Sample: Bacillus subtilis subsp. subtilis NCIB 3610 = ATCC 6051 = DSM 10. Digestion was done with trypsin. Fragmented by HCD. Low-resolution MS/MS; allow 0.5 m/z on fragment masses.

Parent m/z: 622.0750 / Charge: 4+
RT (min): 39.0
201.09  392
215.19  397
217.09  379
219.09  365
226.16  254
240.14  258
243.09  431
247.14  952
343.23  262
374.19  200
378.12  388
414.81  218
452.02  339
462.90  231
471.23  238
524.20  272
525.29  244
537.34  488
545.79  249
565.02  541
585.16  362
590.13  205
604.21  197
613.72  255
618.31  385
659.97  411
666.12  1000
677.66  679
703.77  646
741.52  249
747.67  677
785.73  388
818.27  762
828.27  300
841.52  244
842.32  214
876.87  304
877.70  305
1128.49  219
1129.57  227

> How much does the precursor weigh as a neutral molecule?
Neutral mass = 4 × (m/z − 1.00728) = 2484.271 Da.

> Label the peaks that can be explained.
a2 at 219.09 | b2 at 247.14 | y3 at 343.23 | b3 at 378.12 | y11^3 or y7^2 at 452.02 | y4 at 471.23 | y9^2 at 565.02 | y15^3 at 585.16 | y5 at 618.31 | y17^3 at 666.12 | y11^2 at 677.66 | y18^3 at 703.77 | y12^2 at 741.52 | b19^3 at 747.67 | y20^3 at 785.73 | y14^2 at 841.52 | y15^2 at 876.87 | y9 at 1128.49

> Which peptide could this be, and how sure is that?
MDMIELAAEKPKPEFHFKPAR
How sure: 99%

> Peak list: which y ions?
y3, y4, y5, y9, y11, y12, y14, y15, y17, y18 and y20.

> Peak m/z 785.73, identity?
Peak m/z 785.73 -> y20^3: the last 20 residues (DMIELAAEKPKPEFHFKPAR), charge 3+.